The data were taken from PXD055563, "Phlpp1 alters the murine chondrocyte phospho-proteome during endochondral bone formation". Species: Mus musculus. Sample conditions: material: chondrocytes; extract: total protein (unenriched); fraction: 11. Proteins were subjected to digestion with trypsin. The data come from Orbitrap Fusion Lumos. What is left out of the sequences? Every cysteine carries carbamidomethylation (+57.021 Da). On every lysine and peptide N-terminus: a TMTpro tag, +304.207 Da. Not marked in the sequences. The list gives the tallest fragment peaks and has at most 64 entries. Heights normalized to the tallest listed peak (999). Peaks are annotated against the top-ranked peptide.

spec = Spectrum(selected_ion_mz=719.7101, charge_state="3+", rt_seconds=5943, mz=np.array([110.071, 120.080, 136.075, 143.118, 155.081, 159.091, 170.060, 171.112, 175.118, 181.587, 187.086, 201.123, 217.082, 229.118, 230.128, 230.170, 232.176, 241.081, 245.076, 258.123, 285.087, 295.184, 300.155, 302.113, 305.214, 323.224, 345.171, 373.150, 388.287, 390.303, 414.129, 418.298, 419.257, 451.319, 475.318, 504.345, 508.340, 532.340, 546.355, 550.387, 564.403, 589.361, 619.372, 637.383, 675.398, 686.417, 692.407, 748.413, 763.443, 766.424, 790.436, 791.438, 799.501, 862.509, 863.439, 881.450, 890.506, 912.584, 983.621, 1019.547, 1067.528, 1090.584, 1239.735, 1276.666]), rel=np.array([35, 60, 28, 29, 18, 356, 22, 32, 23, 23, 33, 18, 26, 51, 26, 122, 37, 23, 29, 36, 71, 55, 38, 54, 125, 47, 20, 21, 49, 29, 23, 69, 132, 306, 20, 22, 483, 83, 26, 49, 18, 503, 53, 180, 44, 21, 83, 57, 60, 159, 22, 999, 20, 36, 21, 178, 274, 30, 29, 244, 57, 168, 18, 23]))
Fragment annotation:
143.118 → int(LG-CO)
159.091 → imm W
171.112 → int(LG)
201.123 → int(VE-CO)
217.082 → int(DE-CO)
229.118 → int(VE)
230.128 → int(AW-CO)
245.076 → int(DE)
258.123 → int(AW)
300.155 → int(AVE)
302.113 → int(WD)
305.214 → tag ion
373.150 → int(AWD)
419.257 → b(1)
451.319 → y(1)
504.345 → a(2)
508.340 → y(2)
532.340 → b(2)
589.361 → b(3)
619.372 → y(3)-H2O
637.383 → y(3)
748.413 → y(4)-H2O
763.443 → a(5)
766.424 → y(4)
791.438 → b(5)
862.509 → a(6)
863.439 → y(5)-H2O
881.450 → y(5)
890.506 → b(6)
1019.547 → b(7)
1067.528 → y(6)
1090.584 → b(8)
1276.666 → b(9)
Putative peptide: NLGMAVEAWDEEGK [0.99]
Formula: C82[13C]14H151N19[15N]4O30S | Precursor error: +0.7 ppm | Explained intensity: 81% | Backbone bonds with an ion: 12 of 13 | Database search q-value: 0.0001 | Residues the ladder does not order: M4-A5